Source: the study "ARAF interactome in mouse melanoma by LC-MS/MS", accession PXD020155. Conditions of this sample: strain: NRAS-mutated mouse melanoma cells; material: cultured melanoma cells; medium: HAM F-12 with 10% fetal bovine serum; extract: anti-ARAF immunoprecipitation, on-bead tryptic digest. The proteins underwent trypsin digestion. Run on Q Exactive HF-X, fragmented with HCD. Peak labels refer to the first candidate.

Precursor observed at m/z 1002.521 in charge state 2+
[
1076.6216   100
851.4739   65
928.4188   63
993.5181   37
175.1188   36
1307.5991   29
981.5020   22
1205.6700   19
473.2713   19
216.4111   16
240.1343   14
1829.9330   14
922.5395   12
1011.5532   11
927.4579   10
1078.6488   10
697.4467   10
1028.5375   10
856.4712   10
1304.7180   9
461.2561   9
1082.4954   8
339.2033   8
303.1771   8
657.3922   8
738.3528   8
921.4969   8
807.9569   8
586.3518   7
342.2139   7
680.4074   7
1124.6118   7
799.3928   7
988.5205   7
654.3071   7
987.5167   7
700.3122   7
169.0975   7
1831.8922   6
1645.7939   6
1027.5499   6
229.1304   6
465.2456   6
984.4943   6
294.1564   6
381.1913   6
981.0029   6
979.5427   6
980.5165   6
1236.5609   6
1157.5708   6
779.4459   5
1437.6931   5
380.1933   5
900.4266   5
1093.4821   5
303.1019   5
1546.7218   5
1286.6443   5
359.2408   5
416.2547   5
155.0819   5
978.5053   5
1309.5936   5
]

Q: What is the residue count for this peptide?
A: The peptide is 20 residues long.

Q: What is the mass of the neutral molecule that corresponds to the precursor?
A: 2003.027 Da, where the mass equals 2 times (m/z − 1.00728).

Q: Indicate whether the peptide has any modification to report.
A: Yes; acetylation on the N-terminus.

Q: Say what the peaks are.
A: 175.1188 = y(1) +R, 359.2408 = y(3) +LA, 697.4467 = y(7), 922.5395 = y(10) +PGA, 1076.6216 = y(12) +PG, 1205.6700 = y(13) +E, 1304.7180 = y(14) +V, 779.4459 = y(16)++ +PR, 807.9569 = y(17)++ +G, 851.4739 = y(18)++ +S, 303.1019 = b(2) +(+42.01)-ME, 700.3122 = b(6), 928.4188 = b(8) +VE, 1082.4954 = b(10) +PG, 1236.5609 = b(12) +PG, 1307.5991 = b(13) +A, 654.3071 = b(13)++, 738.3528 = b(15)++ +PA, 1546.7218 = b(16) +A, 1645.7939 = b(17) +V, 1829.9330 = b(19) +LA, 229.1304 = y(2)-NH3, 342.2139 = y(3)-NH3, 680.4074 = y(7)-NH3, 900.4266 = a(8), 993.5181 = prec-H2O++, 155.0819 = internal-GP, 169.0975 = internal-AP, 240.1343 = internal-APA, 339.2033 = internal-PAAV, 380.1933 = internal-PGPGA, 465.2456 = internal-PGAPAA

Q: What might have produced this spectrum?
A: (+42.01)-MESGPRVEPGPGAPAAVLAR (confidence 99%)

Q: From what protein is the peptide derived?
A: MAP7 domain-containing protein 1 (Map7d1, A2AJI0), residues 1 to 20.

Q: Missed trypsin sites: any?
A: Yes, 1; the enzyme did not cut after R6.